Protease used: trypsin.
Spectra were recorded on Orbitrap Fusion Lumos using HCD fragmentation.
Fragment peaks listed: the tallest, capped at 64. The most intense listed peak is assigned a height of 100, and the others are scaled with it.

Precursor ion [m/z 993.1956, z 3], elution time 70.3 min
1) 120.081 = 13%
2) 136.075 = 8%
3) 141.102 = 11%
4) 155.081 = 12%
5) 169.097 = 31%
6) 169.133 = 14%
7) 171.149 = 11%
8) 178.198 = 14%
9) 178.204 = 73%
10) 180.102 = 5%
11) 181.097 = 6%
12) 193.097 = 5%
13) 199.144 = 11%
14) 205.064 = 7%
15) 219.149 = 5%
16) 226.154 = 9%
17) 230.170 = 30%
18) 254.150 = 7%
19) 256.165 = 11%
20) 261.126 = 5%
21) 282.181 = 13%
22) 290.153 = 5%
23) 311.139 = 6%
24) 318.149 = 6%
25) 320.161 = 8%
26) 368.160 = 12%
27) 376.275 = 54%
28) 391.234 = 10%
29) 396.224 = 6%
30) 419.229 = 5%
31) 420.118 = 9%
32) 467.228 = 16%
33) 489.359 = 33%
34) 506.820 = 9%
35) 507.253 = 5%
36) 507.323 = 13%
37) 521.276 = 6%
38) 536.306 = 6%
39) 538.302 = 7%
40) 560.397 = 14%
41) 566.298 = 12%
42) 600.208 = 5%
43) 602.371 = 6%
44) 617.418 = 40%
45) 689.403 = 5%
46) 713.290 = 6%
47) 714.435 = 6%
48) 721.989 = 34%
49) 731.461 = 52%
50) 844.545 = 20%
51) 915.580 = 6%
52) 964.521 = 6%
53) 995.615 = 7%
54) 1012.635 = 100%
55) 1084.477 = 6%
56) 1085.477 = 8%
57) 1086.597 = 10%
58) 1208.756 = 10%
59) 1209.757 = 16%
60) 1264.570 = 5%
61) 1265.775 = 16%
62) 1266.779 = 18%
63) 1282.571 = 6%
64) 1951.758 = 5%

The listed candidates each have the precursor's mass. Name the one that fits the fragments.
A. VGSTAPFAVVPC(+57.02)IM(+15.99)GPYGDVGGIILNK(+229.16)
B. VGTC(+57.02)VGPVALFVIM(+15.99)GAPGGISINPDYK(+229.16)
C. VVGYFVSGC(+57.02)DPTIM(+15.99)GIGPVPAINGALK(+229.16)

C - VVGYFVSGC(+57.02)DPTIM(+15.99)GIGPVPAINGALK(+229.16). The matched b and y ions number 2 for A, 1 for B and 17 for C.

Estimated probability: 99%
Peaks accounted for: imm(F) 120.08, imm(Y) 136.08, int PA-CO 141.10, int GP 155.08, int PA 169.10, a2 171.15, b2 199.14, int M(+15.99)G 205.06, cleaved tag 230.17, int GPV 254.15, b3 256.17, int IM(+15.99) 261.13, int PAI 282.18, int YF 311.14, int IM(+15.99)G 318.15, int VGY 320.16, int GYF 368.16, y1 376.28, a4 391.23, int PAIN 396.22, b4 419.23, int SGC(+57.02)D 420.12, int VGYF 467.23, y2 489.36, y8^2+ 506.82, a5 538.30, y3 560.40, b5 566.30, y4 617.42, y5-NH3 714.44, y5 731.46, y6 844.55, y7 915.58, y8-NH3 995.62, y8 1012.64, b10 1084.48, b10 isotope 1085.48, y10 1208.76, b12-H2O 1264.57, y11 1265.78, y11 isotope 1266.78, b12 1282.57